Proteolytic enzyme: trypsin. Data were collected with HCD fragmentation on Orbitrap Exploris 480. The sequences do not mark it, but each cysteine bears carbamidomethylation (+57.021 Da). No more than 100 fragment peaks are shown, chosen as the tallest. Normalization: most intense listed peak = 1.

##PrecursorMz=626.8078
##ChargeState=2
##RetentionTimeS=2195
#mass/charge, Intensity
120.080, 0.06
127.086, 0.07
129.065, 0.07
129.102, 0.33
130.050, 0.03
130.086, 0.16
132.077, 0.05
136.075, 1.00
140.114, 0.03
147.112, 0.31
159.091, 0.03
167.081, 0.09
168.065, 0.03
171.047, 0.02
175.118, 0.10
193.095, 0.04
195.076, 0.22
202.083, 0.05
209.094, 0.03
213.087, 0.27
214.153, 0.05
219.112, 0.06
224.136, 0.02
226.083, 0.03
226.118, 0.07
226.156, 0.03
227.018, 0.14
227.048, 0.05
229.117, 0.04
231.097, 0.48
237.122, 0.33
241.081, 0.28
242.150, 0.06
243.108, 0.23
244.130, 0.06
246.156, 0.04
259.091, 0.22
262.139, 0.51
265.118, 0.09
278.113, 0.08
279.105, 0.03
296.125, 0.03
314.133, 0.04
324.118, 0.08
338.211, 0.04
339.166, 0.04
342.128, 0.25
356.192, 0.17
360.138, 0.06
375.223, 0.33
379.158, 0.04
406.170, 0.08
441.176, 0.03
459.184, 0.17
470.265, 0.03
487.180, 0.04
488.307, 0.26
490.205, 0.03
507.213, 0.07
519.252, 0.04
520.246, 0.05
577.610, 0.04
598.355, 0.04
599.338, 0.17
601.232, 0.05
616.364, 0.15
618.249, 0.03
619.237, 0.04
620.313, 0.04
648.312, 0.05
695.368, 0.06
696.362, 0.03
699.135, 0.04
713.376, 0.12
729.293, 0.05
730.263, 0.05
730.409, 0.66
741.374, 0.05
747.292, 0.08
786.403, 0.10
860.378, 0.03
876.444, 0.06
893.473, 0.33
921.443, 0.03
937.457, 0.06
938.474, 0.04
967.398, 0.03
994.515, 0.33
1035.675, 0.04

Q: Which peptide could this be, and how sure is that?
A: EETYNQLLDK
Certainty: 99%

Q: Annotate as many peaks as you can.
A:
| m/z | ion |
|---|---|
| 147.112 | y1+ |
| 262.139 | y2+ |
| 375.223 | y3+ |
| 488.307 | y4+ |
| 616.364 | y5+ |
| 730.409 | y6+ |
| 893.473 | y7+ |
| 994.515 | y8+ |
| 259.091 | b2+ |
| 360.138 | b3+ |
| 129.102 | y1-H2O+ |
| 130.086 | y1-NH3+ |
| 244.130 | y2-H2O+ |
| 598.355 | y5-H2O+ |
| 599.338 | y5-NH3+ |
| 713.376 | y6-NH3+ |
| 876.444 | y7-NH3+ |
| 241.081 | b2-H2O+ |
| 342.128 | b3-H2O+ |
| 619.237 | b5-H2O+ |
| 747.292 | b6-H2O+ |
| 860.378 | b7-H2O+ |
| 231.097 | a2+ |
| 214.153 | int(QL-CO) |
| 229.117 | int(LD) |
| 237.122 | int(TY-CO) |
| 242.150 | int(QL) |
| 243.108 | int(NQ) |
| 265.118 | int(TY) |
| 278.113 | int(YN) |
| 356.192 | int(NQL) |
| 379.158 | int(TYN) |
| 406.170 | int(YNQ) |
| 519.252 | int(YNQL) |
| 136.075 | imm(Y) |

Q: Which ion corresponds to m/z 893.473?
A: The signal at m/z 893.473 corresponds to y7+, namely the last 7 residues (YNQLLDK), charge 1+.

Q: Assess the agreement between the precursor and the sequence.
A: The theoretical value, m/z 626.8064, yields a relative error of +2.2 ppm.